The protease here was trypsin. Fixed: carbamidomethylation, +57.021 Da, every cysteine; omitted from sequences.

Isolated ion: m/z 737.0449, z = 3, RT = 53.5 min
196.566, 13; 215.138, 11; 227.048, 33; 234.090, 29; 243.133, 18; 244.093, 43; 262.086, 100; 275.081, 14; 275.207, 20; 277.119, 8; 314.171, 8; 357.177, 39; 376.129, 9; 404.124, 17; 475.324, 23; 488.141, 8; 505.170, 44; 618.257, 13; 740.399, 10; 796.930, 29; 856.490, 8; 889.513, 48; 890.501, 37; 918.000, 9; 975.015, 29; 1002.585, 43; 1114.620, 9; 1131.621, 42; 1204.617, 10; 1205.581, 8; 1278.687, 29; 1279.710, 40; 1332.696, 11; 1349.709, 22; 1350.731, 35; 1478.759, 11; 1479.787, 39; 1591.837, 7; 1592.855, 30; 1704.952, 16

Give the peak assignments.
275.207 = y2; 475.324 = y4; 889.513 = y8; 1002.585 = y9; 1131.621 = y10; 1278.687 = y11; 1478.759 = y13; 1704.952 = y15; 262.086 = b2; 376.129 = b3; 505.170 = b4; 618.257 = b5; 1114.620 = y10-17; 1332.696 = y12-17; 488.141 = b4-17; 234.090 = a2; 215.138 = internal-EI-28; 243.133 = internal-EI; 244.093 = internal-NE; 275.081 = internal-CN; 277.119 = internal-FE; 314.171 = internal-IEA; 357.177 = internal-NEI; 404.124 = internal-CNE

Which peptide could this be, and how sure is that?
TCNEIIEAFELGNKDSLKK, probability 0.99

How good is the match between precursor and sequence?
Calculated m/z: 737.0438; error: +1.5 ppm.